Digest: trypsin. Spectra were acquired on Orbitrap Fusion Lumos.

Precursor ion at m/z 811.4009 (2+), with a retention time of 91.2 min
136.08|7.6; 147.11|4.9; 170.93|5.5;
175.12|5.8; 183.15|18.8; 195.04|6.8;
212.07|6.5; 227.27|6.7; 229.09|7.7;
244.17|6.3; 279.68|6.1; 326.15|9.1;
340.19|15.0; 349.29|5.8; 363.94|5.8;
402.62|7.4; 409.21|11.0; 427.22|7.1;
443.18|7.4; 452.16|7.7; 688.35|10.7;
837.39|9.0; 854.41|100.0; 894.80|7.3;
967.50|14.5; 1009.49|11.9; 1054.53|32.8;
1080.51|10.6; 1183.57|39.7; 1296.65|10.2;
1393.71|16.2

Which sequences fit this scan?
NNPIESIPSYAFNR (prob. 99%)

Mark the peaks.
175.12 = y1 +R | 854.41 = y7 | 967.50 = y8 +I | 1054.53 = y9 +S | 1183.57 = y10 +E | 1296.65 = y11 +I | 1393.71 = y12 +P | 229.09 = b2 +NN | 326.15 = b3 +P | 837.39 = y7-NH3 | 688.35 = y12-H2O^2 | 212.07 = b2-NH3 | 427.22 = int PIES | 136.08 = imm Y

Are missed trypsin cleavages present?
It has none.

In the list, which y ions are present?
y1, y7, y8, y9, y10, y11 and y12.

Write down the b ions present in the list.
b2 and b3.